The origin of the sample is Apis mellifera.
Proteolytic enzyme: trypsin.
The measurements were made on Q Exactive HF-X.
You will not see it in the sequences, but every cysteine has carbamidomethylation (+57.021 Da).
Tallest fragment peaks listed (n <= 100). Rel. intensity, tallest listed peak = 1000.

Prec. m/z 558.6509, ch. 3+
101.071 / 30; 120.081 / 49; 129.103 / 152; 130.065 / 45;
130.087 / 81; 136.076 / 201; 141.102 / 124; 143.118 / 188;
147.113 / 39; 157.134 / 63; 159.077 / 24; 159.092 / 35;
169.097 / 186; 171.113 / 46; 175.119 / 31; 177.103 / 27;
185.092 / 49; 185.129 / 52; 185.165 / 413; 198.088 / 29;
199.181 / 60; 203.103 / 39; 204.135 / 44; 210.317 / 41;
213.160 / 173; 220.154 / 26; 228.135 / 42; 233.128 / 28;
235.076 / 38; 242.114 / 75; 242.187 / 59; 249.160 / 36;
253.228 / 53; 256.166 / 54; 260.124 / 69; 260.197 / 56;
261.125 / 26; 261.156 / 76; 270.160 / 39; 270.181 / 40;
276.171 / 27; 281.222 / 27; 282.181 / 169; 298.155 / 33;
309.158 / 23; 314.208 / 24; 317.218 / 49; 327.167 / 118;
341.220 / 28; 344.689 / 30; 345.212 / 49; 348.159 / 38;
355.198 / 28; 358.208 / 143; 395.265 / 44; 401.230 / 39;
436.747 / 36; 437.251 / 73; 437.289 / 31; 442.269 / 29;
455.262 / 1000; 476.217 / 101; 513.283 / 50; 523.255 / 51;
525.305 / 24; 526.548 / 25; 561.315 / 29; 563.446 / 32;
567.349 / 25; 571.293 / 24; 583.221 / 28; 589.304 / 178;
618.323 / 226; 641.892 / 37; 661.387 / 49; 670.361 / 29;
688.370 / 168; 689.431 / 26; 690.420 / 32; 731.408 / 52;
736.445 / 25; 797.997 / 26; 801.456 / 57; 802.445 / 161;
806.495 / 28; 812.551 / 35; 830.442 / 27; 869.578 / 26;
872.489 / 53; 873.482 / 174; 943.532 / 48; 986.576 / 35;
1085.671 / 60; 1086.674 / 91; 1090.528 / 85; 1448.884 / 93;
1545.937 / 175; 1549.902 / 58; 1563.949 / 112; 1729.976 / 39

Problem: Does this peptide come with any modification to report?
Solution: Yes. Modification list: oxidation on M1.

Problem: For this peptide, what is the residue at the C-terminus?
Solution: Residue: lysine (K).

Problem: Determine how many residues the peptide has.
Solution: Residues: 15.

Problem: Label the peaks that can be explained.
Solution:
147.11,y1 +K
261.16,y2 +N
358.21,y3 +P
455.26,y4 +P
228.14,y4++
618.32,y5 +Y
731.41,y6 +L
802.45,y7 +A
873.48,y8 +A
986.58,y9 +L
235.08,b2 +M[Oxidation]S
348.16,b3 +L
476.22,b4 +Q
589.30,b5 +L
688.37,b6 +V
801.46,b7 +L
872.49,b8 +A
943.53,b9 +A
129.10,y1-H2O
130.09,y1-NH3
437.25,y4-H2O
525.31,b5-CH4SO
571.29,b5-H2O
670.36,b6-H2O
157.13,internal LA-CO
185.13,internal LA
185.17,internal LV-CO
213.16,internal LV
233.13,internal YP-CO
256.17,internal LAA
261.13,internal YP
309.16,internal PPN
341.22,internal QLV
442.27,internal SLQL
101.07,Q immonium
136.08,Y immonium

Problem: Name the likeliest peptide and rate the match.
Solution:
1. M[Oxidation]SLQLVLAALYPPNK	very strong, 99%